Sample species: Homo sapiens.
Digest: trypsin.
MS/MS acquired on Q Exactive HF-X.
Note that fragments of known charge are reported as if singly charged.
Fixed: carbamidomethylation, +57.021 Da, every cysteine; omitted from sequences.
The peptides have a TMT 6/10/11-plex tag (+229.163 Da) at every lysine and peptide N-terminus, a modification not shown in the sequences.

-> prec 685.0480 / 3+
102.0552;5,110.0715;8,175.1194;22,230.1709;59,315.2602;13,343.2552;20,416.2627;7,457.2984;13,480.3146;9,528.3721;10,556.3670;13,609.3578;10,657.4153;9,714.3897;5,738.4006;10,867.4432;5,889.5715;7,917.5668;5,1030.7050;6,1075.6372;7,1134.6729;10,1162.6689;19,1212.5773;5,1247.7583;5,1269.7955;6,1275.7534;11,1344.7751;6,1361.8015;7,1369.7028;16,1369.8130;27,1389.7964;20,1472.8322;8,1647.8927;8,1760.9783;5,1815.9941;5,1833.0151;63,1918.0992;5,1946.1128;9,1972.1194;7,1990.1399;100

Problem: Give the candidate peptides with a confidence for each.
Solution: IKGCTGSLNM(+15.99)TLQR
Match confidence: confident

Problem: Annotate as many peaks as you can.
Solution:
175.1194	y_1
230.1709	tag ion
315.2602	a_1
343.2552	b_1
416.2627	y_3
714.3897	y_6-CH4SO
889.5715	a_4
917.5668	b_4
1075.6372	b_6
1134.6729	a_7
1162.6689	b_7
1247.7583	a_8
1275.7534	b_8
1361.8015	a_9
1389.7964	b_9
1472.8322	b_10-CH4SO

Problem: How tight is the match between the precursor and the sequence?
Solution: m/z calculated: 685.0481. Resulting error: -0.2 ppm.

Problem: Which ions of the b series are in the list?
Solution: b1, b4, b6, b7, b8 and b9.